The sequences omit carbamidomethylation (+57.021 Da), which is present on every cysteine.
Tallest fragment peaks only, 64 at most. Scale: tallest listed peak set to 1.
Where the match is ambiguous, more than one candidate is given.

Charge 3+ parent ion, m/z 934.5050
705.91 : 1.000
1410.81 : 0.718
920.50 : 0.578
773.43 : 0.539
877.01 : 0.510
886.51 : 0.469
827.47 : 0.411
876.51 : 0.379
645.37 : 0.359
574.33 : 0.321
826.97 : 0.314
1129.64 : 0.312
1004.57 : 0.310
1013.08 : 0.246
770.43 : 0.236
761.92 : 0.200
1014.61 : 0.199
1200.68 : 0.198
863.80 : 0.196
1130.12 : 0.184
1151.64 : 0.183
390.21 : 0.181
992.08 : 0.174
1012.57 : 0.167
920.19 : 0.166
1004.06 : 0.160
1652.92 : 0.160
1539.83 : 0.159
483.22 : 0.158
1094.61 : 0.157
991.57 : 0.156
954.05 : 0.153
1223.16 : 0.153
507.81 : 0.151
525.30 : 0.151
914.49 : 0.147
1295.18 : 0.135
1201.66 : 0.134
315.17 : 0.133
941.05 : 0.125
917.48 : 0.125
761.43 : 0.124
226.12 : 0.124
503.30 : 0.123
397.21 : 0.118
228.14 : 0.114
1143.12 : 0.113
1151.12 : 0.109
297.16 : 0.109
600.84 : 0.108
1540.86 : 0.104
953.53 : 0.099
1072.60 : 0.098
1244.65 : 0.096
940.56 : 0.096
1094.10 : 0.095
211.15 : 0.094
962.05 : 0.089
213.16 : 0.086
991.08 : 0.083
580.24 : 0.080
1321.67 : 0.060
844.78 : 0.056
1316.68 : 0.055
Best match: GLGSGENYTK(carb)VLEPLADKLQAALGASR (highly likely, 90%)
Mods: carbamylation on K10; Error: +7.6 ppm; Share of listed intensity explained: 72%; Backbone bonds with an ion: 19 of 26; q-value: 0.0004; Measured neutral mass: 2800.493 Da; Residues whose order the peaks leave open: G1-G3, G5-E6, P14-L15, G24-R27
Fragment assignments: internal PL at 211.15, internal VL at 213.16, b3 at 228.14, b4-18 at 297.16, b4 at 315.17, y4 at 390.21, internal PLAD at 397.21, b6-18 at 483.22, y5 at 503.30, y10^2 at 507.81, internal PLADK at 525.30, y6 at 574.33, y12^2 at 600.84, y7 at 645.37, y14^2 at 705.91, y15-18^2 at 761.43, y15-17^2 at 761.92, y15^2 at 770.43, y8 at 773.43, y16^2 at 826.97, y16^2 13C at 827.47, y17^2 at 876.51, y17^2 13C at 877.01, y9 at 886.51, y18-17^2 at 953.53, y18^2 at 962.05, y19-17^2 at 1004.06, y19-17^2 13C at 1004.57, y19^2 at 1012.57, y19^2 13C at 1013.08, y10 at 1014.61, y20^2 at 1094.10, y20^2 13C at 1094.61, y11 at 1129.64, y21^2 at 1151.12, y12 at 1200.68, b12-18 at 1244.65, y14 at 1410.81, y16 at 1652.92

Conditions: Organism of origin: Burkholderia sp. H5.7(2011). Experimental condition: strain: SRS-46; genome: SAMN08567954; material: cells; treatment: untreated (no uranium); dose: 0 µM uranium; time: 1 day; medium: 4 M medium with 0.04% yeast extract. Protein cleavage by trypsin. Measurements were performed with Q Exactive as the instrument.